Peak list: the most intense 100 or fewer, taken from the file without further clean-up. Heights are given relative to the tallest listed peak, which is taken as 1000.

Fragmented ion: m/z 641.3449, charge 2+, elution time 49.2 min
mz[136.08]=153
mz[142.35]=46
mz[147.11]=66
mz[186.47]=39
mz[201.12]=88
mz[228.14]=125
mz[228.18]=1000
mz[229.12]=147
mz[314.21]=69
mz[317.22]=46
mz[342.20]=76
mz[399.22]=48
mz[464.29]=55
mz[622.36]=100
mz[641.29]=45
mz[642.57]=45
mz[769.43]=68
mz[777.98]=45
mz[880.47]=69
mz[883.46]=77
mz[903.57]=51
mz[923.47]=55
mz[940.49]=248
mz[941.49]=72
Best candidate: (+27.99)-TVLGNFSAFVAK 85% / other 15%
PTMs: formylation on the N-terminus
Error: -1.0 ppm
Bond coverage: 7 of 11
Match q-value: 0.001
Protein match: Albumin (ALB, P35747)
Taxon: Equus caballus
Residues the ladder does not order: T1-V2, N5-F6, S7-A8, V10-A11
What each peak is: [(147.11, "y1"), (201.12, "a2"), (229.12, "b2"), (314.21, "a3"), (317.22, "y3"), (342.20, "b3"), (399.22, "b4"), (464.29, "y4"), (622.36, "y6"), (883.46, "y8"), (923.47, "y9-NH3"), (940.49, "y9"), (941.49, "y9 iso1")]

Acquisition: The sample was taken from Equus caballus. Protein cleavage by trypsin. Note that the data were acquired on Q Exactive HF with HCD fragmentation.